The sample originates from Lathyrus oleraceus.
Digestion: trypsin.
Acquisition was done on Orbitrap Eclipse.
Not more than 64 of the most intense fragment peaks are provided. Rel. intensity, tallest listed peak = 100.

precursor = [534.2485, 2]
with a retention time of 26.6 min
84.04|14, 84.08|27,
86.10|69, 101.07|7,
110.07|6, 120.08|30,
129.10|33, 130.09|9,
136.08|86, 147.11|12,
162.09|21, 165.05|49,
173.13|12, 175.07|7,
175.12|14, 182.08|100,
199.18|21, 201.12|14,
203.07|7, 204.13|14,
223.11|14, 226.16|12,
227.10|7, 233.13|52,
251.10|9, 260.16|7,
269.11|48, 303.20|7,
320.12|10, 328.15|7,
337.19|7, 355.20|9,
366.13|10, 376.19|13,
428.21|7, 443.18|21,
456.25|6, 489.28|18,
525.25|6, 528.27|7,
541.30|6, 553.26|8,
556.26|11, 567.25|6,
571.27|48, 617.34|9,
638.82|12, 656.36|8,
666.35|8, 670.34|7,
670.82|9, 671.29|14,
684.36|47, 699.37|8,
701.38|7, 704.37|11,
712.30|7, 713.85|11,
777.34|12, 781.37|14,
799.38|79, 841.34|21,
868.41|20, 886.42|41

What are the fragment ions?
84.04 imm(E-H2O); 84.08 imm(K-NH3); 86.10 imm(L/I); 136.08 imm(Y); 175.07 int. DS-CO; 182.08 y1; 203.07 int. DS; 226.16 b2; 227.10 int. PE; 251.10 y2-H2O; 269.11 y2; 328.15 int. PET; 337.19 b3-H2O; 355.20 b3; 366.13 y3-H2O; 443.18 int. PETD; 456.25 b4; 553.26 b5-H2O; 556.26 int. PETDI; 571.27 b5; 656.36 a6; 666.35 b6-H2O; 671.29 int. PETDID; 684.36 b6; 781.37 b7-H2O; 799.38 b7; 868.41 b8-H2O; 886.42 b8

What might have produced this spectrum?
KPETDIDSY
Confidence: confident, 99%

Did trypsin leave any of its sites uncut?
No, none.

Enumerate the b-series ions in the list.
b2, b3, b4, b5, b6, b7 and b8.

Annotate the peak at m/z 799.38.
m/z: 799.38 | Ion: b7 | Description: the first 7 residues (KPETDID), charge 1+

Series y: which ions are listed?
y1 and y2.